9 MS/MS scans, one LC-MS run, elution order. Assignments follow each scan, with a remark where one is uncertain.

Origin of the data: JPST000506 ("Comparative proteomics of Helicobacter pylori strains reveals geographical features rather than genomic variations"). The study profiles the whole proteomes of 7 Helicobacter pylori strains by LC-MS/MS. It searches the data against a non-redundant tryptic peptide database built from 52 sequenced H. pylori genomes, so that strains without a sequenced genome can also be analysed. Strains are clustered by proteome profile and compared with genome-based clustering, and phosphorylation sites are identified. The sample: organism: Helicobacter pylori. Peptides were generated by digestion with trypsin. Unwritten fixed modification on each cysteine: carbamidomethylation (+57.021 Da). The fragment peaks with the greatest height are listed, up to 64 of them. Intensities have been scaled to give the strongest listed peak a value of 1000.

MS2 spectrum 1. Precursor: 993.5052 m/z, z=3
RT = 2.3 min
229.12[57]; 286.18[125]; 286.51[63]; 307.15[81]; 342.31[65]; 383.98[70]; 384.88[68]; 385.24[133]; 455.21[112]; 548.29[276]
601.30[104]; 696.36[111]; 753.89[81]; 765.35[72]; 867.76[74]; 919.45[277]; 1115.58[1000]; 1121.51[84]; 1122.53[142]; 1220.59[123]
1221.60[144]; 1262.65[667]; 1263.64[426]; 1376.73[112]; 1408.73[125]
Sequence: TALVSVM[+15.9949]WANNETGLIFPVEEIGAICK
How sure: 90%
Close rivals: none in contention
Elemental formula: C133H212N32O41S2
Precursor error: +0.3 ppm
Intensity explained: 57%
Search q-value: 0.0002
Protein: cysteine desulfurase (AA973_01085, A0A1A9H9L5)
Order taken from the database: T1-L3, S5-I16, P18-V19, E20-I22, G23-I25, C26-K27
Ion assignments:
| m/z | ion |
|---|---|
| 1115.58 | y10 |
| 1262.65 | y11 |
| 919.45 | y8 |
| 548.29 | y5 |
| 385.24 | b4 |
| 286.18 | b3 |
| 307.15 | y2 |
| 229.12 | internal-VE |

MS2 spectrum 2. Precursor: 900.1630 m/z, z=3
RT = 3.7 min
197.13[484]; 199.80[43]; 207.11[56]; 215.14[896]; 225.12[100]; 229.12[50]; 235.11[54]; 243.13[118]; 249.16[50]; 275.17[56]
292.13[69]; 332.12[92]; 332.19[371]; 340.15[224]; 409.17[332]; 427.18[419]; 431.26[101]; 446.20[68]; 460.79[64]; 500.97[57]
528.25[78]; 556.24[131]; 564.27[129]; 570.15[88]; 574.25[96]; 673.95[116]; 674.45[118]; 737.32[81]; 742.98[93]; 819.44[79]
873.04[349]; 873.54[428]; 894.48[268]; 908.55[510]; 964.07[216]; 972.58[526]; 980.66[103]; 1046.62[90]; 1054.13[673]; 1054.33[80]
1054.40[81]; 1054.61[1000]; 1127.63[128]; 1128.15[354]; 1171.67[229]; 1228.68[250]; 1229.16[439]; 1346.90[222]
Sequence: EIDSFYQAFNHPLRPLLLIVGGAK
How sure: 90%
Close rivals: none in contention
Elemental formula: C127H196N32O33
Precursor error: +1.1 ppm
Intensity explained: 59%
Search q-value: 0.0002
Protein: Phosphoglycerate kinase (pgk, P56154)
Order taken from the database: E1-I2, D3-F5, F9-H11, P12-R14, P15-I19, G22-K24
Ion assignments:
| m/z | ion |
|---|---|
| 215.14 | a2 |
| 1054.13 | y19^2 |
| 972.58 | y18^2 |
| 908.55 | y17^2 |
| 873.54 | y16^2+i |
| 427.18 | b4-H2O |
| 332.19 | y4 |
| 873.04 | y16^2 |
| 894.48 | p-NH3^3 |
| 1228.68 | y22^2 |
| 340.15 | b3-H2O |
| 1346.90 | y13 |
| 964.07 | y18-NH3^2 |
| 243.13 | b2 |
| 673.95 | y13^2 |
| 980.66 | y10 |
| 431.26 | y5 |
| 225.12 | b2-H2O |
| 574.25 | b5-H2O |
| 737.32 | b6-H2O |
| 292.13 | internal-YQ |
| 207.11 | internal-SF-CO |
| 275.17 | y3 |
| 235.11 | internal-SF |

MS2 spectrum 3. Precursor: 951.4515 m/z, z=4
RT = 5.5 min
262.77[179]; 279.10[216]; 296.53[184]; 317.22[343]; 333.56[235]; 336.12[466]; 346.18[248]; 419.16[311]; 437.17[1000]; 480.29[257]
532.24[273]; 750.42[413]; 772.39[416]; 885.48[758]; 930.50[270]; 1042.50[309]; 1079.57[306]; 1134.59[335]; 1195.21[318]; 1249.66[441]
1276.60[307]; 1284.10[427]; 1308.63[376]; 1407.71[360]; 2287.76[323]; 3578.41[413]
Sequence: GYDTIQANEMIGFKDDERDYSVAGEILEYYGIK
How sure: 90%
Close rivals: none in contention
Elemental formula: C169H252N40O58S
Precursor error: +1.3 ppm
Intensity explained: 48%
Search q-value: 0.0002
Protein: GTP cyclohydrolase-2 (ribA, A0AB73QN64)
Order taken from the database: G1-D3, I5-Q6, A7-I11, G12-I26, E28-Y29, G31-K33
Ion assignments:
| m/z | ion |
|---|---|
| 437.17 | b4 |
| 885.48 | y7 |
| 336.12 | b3 |
| 1284.10 | y22^2 |
| 772.39 | y6 |
| 317.22 | y3 |
| 419.16 | b4-H2O |
| 1042.50 | y27^3 |
| 532.24 | b5-H2O |
| 480.29 | y4 |

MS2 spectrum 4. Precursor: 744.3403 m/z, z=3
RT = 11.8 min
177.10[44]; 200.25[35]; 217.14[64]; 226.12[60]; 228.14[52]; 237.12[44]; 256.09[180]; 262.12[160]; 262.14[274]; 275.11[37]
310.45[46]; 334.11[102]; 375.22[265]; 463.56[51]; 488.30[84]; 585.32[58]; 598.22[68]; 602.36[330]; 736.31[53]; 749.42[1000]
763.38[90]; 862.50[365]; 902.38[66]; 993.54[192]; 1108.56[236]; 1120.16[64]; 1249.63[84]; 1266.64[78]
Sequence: ADM[+15.9949]YTYGFGTDMLFNIIDK
How sure: 99%
Close rivals: none in contention
Elemental formula: C101H147N21O32S2
Precursor error: +1.3 ppm
Intensity explained: 80%
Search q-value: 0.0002
Order taken from the database: A1-M3, Y4-T5, Y6-F8, G9-T10, D18-K19
Ion assignments:
| m/z | ion |
|---|---|
| 749.42 | y6 |
| 862.50 | y7 |
| 602.36 | y5 |
| 262.14 | y2 |
| 375.22 | y3 |
| 1108.56 | y9 |
| 993.54 | y8 |
| 262.12 | internal-FN |
| 334.11 | b3 |
| 1249.63 | y11-NH3 |
| 488.30 | y4 |
| 1266.64 | y11 |
| 598.22 | b5 |
| 585.32 | y5-NH3 |
| 228.14 | internal-NI |

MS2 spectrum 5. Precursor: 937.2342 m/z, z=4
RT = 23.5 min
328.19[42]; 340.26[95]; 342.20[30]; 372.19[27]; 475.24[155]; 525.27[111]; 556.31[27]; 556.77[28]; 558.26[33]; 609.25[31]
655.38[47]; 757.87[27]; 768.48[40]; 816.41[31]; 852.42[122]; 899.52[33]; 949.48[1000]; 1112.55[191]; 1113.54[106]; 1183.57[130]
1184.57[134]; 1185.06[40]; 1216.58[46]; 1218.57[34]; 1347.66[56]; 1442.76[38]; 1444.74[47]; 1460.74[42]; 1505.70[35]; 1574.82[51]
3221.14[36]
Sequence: LILPSM[+15.9949]IEHNHGTIINLGSIAGTYAYPGGNVYGASK at M+1
How sure: 40%
Close rivals: LILPSMIEHNQGTIINLGSIAGTYPYPGGNVYGASK (confidence 20%); anything else (confidence 40%)
Ion assignments (first sequence):
| m/z | ion |
|---|---|
| 949.48 | y10 |
| 1112.55 | y11 |
| 475.24 | y10^2 |
| 1184.57 | y12+i |
| 1183.57 | y12 |
| 852.42 | y9 |
| 525.27 | y5 |
| 340.26 | b3 |
| 556.77 | y11^2 |
| 372.19 | internal-NLGS |

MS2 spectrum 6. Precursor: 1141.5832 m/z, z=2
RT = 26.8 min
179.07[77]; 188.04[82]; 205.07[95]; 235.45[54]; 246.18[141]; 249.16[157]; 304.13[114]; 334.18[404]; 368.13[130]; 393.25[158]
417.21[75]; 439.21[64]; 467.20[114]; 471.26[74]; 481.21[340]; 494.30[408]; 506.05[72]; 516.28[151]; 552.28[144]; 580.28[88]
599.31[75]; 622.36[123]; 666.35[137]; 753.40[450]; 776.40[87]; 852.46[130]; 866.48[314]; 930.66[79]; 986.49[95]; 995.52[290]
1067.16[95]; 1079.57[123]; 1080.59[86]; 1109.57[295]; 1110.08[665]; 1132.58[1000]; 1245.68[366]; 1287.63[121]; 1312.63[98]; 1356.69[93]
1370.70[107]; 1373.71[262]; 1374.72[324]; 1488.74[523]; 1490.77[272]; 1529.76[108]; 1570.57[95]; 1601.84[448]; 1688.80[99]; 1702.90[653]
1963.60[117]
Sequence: LYGM[+15.9949]VTLDQIHEIMQTFVK
How sure: 99%
Close rivals: none in contention
Elemental formula: C103H164N24O30S2
Precursor error: +1.4 ppm
Intensity explained: 81%
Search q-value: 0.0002
Protein: 3-dehydroquinate dehydratase (aroQ, Q48255)
Order taken from the database: L1-G3, V18-K19
Ion assignments:
| m/z | ion |
|---|---|
| 1132.58 | y9 |
| 1110.08 | p-CH4SO^2+i |
| 1702.90 | y14 |
| 1488.74 | y12 |
| 753.40 | y6 |
| 1601.84 | y13 |
| 494.30 | y4 |
| 334.18 | b3 |
| 1245.68 | y10 |
| 481.21 | b4 |
| 1374.72 | y11+i |
| 866.48 | y7 |
| 1109.57 | p-CH4SO^2 |
| 995.52 | y8 |
| 1373.71 | y11 |
| 393.25 | y3 |
| 249.16 | a2 |
| 516.28 | b5-CH4SO |
| 552.28 | a5 |
| 246.18 | y2 |
| 368.13 | internal-YGM[+15.9949] |
| 622.36 | y5 |
| 1287.63 | b11 |
| 467.20 | internal-YGM[+15.9949]V |
| 304.13 | internal-GM[+15.9949]V |
| 1529.76 | b13 |
| 205.07 | internal-GM[+15.9949] |
| 1356.69 | y11-NH3 |
| 580.28 | b5 |
| 776.40 | b7-H2O |
| 417.21 | b4-CH4SO |

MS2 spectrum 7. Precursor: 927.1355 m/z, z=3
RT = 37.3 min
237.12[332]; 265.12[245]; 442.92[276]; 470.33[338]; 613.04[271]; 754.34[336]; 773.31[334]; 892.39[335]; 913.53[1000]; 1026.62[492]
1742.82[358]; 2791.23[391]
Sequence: TYLYAMDLLDYNNYLSIENPIIK
How sure: 60%
Close rivals: anything else (confidence 40%)
Ion assignments:
| m/z | ion |
|---|---|
| 913.53 | y8 |
| 1026.62 | y9 |
| 470.33 | y4 |
| 237.12 | a2 |
| 265.12 | b2 |

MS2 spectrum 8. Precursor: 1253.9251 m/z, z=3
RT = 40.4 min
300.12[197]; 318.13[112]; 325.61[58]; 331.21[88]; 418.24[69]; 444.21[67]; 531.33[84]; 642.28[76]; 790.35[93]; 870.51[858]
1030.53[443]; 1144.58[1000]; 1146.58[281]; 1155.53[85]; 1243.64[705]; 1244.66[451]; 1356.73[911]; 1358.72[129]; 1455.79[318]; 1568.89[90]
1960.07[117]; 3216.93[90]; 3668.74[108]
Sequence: TTDLNNMCMFDGYTHYLNLVLVNCPIELSGVR
How sure: 90%
Close rivals: none in contention
Elemental formula: C163H255N43O51S4
Precursor error: -0.8 ppm
Intensity explained: 79%
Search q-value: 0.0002
Protein: Urease accessory protein UreH (ureH, Q09067)
Order taken from the database: T1-D3, L4-M7, C8-N18, P25-E27, G30-R32
Ion assignments:
| m/z | ion |
|---|---|
| 1144.58 | y10 |
| 1356.73 | y12 |
| 870.51 | y8 |
| 1243.64 | y11 |
| 1030.53 | y9 |
| 1455.79 | y13 |
| 300.12 | b3-H2O |
| 318.13 | b3 |
| 790.35 | b7 |
| 1568.89 | y14 |
| 331.21 | y3 |
| 531.33 | y5 |
| 642.28 | b6-NH3 |
| 418.24 | y4 |
| 444.21 | internal-TDLN |

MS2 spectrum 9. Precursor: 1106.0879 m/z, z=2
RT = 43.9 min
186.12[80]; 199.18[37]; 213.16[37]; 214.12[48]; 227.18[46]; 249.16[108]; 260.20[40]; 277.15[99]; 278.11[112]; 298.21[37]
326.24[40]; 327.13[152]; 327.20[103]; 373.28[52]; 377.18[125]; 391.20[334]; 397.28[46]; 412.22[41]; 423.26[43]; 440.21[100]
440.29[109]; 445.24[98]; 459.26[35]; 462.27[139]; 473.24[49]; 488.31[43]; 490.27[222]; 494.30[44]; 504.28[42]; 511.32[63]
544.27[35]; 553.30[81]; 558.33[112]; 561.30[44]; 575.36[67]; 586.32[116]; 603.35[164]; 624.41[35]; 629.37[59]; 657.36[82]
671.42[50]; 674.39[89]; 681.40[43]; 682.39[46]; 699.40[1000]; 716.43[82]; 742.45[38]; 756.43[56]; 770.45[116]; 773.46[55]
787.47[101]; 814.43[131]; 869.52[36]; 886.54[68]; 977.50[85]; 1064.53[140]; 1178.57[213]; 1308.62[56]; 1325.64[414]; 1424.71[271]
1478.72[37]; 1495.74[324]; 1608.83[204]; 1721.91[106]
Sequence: LYNVLLAVFNSYDPNDLLK
How sure: 99%
Close rivals: none in contention
Elemental formula: C104H159N23O30
Precursor error: -0.5 ppm
Intensity explained: 85%
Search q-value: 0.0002
Order taken from the database: L1-Y2, P14-N15, L18-K19
Ion assignments:
| m/z | ion |
|---|---|
| 699.40 | y6 |
| 1325.64 | y11 |
| 391.20 | b3 |
| 1495.74 | y13 |
| 1424.71 | y12 |
| 490.27 | b4 |
| 1178.57 | y10 |
| 1608.83 | y14 |
| 603.35 | b5 |
| 327.13 | internal-DPN |
| 1064.53 | y9 |
| 462.27 | a4 |
| 814.43 | y7 |
| 377.18 | internal-YNV |
| 586.32 | b5-NH3 |
| 770.45 | b7-NH3 |
| 278.11 | internal-YN |
| 440.29 | internal-NVLL |
| 249.16 | a2 |
| 1721.91 | y15 |
| 327.20 | internal-NVL |
| 787.47 | b7 |
| 440.21 | internal-PNDL |
| 277.15 | b2 |
| 977.50 | y8 |
| 716.43 | b6 |
| 553.30 | internal-PNDLL |
| 186.12 | internal-NV-CO |
| 886.54 | b8 |
| 575.36 | a5 |
| 1308.62 | y11-NH3 |
| 373.28 | y3 |
| 473.24 | b4-NH3 |
| 214.12 | internal-NV |
| 397.28 | internal-VLLA |
| 227.18 | internal-LL |
| 681.40 | y6-H2O |
| 488.31 | y4 |
| 260.20 | y2 |
| 326.24 | internal-VLL |
| 298.21 | internal-LLA |
| 199.18 | internal-LL-CO |
| 213.16 | internal-VL |
| 1478.72 | y13-NH3 |
| 869.52 | b8-NH3 |